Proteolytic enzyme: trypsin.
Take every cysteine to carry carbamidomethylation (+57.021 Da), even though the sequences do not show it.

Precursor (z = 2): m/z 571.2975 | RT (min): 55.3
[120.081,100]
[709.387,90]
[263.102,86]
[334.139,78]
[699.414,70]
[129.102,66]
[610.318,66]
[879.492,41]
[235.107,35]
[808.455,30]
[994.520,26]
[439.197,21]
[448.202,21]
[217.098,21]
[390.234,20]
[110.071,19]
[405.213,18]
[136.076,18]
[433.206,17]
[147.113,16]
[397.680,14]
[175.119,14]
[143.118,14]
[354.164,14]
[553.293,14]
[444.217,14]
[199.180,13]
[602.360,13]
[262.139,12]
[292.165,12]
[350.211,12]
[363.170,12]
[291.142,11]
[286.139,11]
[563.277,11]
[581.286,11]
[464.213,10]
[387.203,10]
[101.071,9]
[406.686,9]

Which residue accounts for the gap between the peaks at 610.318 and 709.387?
Peak-to-peak difference 99.069; matches valine (V), residue mass 99.068.

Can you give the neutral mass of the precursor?
M = (m/z − 1.00728) × 2 = 1140.580 Da.

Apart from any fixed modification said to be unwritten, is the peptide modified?
No modification to report.

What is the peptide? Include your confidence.
* FDAVVGYKDK (0.99)

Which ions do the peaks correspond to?
120.081 -> imm(F), 709.387 -> y6, 263.102 -> b2, 334.139 -> b3, 129.102 -> y1-H2O, 610.318 -> y5, 879.492 -> y8, 235.107 -> a2, 808.455 -> y7, 994.520 -> y9, 390.234 -> y3, 405.213 -> a4, 136.076 -> imm(Y), 433.206 -> b4, 147.113 -> y1, 553.293 -> y4, 262.139 -> y2, 292.165 -> int(YK), 286.139 -> int(DAV), 464.213 -> int(GYKD)